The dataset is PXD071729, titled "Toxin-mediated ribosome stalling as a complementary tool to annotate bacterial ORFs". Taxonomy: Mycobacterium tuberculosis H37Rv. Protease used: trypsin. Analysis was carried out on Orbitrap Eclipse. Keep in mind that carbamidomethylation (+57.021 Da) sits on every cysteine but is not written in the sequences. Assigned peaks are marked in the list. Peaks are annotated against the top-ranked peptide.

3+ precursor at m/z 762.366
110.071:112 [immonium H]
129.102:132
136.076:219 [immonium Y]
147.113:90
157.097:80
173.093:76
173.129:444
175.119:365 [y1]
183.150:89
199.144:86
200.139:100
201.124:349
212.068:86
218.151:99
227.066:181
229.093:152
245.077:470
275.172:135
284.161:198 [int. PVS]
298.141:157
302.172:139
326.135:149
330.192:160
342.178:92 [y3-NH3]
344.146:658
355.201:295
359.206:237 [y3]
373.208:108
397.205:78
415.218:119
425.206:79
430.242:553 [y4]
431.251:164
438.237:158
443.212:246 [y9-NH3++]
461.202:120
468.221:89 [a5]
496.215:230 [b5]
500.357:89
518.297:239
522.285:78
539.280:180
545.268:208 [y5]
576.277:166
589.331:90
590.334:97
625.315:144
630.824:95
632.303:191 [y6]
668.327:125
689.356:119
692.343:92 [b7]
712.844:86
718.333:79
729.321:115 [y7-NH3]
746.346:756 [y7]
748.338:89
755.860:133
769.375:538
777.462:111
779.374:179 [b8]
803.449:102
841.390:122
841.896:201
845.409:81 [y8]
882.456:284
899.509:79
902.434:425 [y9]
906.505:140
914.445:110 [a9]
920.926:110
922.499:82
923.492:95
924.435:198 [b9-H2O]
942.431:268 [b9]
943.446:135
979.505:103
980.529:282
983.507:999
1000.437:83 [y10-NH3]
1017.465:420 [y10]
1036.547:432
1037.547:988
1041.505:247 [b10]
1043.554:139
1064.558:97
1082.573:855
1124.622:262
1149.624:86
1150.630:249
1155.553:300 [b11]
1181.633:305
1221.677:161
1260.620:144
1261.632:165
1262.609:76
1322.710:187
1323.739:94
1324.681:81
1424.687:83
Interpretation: TDAAHPVSYVNLDGVNSDAPSR - confident
Chemical formula: C96H149N29O36
Calculated monoisotopic mass: 2284.0720 Da
Matched intensity: 29%
From protein: Lipoprotein LpqB (lpqB, P9WK37)
Protein positions: 512-533
Order not fixed by the main ion series: T1-H5, P6-V7, P20-S21
Probably mixed in: TVTALGGGYLASGVGAK, 2+, precursor 761.42. Ions: y1 147.113, b2 201.124, y2 218.151, y3 275.172, b3 302.172, b4 373.208, y6 518.297, y7 589.331, y10 922.499, y12 1036.547, y13 1149.624